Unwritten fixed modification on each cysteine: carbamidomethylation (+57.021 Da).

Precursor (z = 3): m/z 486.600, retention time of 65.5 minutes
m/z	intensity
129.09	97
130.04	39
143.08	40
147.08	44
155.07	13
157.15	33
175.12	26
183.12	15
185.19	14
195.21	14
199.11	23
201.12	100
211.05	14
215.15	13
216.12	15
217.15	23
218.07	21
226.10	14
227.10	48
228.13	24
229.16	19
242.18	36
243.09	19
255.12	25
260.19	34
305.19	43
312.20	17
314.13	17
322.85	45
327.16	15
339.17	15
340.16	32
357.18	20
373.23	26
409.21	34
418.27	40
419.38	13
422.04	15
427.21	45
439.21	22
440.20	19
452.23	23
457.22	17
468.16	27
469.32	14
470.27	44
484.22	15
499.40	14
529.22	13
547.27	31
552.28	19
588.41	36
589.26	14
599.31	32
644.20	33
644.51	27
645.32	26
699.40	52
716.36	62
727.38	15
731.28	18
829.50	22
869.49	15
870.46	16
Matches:
* DLKIEQSPELSAK | secure, 99%
Mods: none | Elemental formula: C63H108N16O23 | Theoretical neutral mass: 1456.7773 Da | Matched intensity: 37% | Backbone bonds with an ion: 9 of 12 | Organism: Escherichia coli
What each peak is: 147.08 is y1; 305.19 is y3; 418.27 is y4; 547.27 is y5; 644.20 is y6; 322.85 is y6++; 731.28 is y7; 357.18 is b3; 470.27 is b4; 599.31 is b5; 727.38 is b6; 129.09 is y1-H2O; 211.05 is b2-H2O; 339.17 is b3-H2O; 340.16 is b3-NH3; 452.23 is b4-H2O; 201.12 is a2; 419.38 is y4 M+1

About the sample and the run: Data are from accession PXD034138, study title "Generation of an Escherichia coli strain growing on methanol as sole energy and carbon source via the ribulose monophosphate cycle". The sample was obtained from Escherichia coli. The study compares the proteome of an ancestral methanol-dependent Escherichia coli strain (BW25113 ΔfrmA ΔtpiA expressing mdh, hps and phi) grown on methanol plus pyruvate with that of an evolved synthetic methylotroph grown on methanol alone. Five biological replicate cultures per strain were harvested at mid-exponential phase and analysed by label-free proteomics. Sample conditions: material: cells. Digestion was done with trypsin. Measurements were performed with Orbitrap Fusion Lumos as the instrument. The fragment scans are low resolution (about ±0.5 m/z).